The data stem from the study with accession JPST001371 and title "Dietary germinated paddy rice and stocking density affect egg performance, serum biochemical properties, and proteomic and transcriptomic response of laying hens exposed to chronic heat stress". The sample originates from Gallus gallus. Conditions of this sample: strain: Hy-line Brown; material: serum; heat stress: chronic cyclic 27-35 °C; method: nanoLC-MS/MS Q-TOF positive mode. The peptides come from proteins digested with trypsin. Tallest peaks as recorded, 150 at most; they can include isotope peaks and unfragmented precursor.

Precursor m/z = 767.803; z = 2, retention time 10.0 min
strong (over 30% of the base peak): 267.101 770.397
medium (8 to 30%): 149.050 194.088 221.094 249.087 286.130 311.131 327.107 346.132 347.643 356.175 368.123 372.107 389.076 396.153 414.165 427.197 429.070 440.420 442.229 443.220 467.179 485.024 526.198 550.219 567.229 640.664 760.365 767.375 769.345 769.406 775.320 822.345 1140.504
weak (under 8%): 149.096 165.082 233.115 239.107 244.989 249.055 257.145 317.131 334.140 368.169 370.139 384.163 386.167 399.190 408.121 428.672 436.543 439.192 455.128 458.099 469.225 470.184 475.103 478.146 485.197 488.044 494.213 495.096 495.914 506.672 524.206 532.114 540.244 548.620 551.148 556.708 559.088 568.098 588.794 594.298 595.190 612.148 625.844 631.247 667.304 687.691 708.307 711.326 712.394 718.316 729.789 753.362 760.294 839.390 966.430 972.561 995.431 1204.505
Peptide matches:
- EHFAM[Oxidation]QGPDSM[Oxidation]PR (90%)
Mods: oxidation on M5 and oxidation on M11
Monoisotopic mass: 1533.6340 Da
Explained intensity: 24%
Bond coverage: 5 of 12
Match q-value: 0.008
Observed mass: 1533.591 Da
Order taken from the database: E1-H2, M5-Q6, P8-R13
Identified fragments:
  267.101 b2
  414.165 b3
  249.087 b2-H2O
  442.229 y4-CH4SO
  775.320 y7
  396.153 b3-H2O
  467.179 b4-H2O
  718.316 y6
  711.326 y7-CH4SO
  1204.505 y11-CH4SO
  760.294 b6
  239.107 a2
  485.197 b4
  386.167 a3
  506.672 b9-NH3++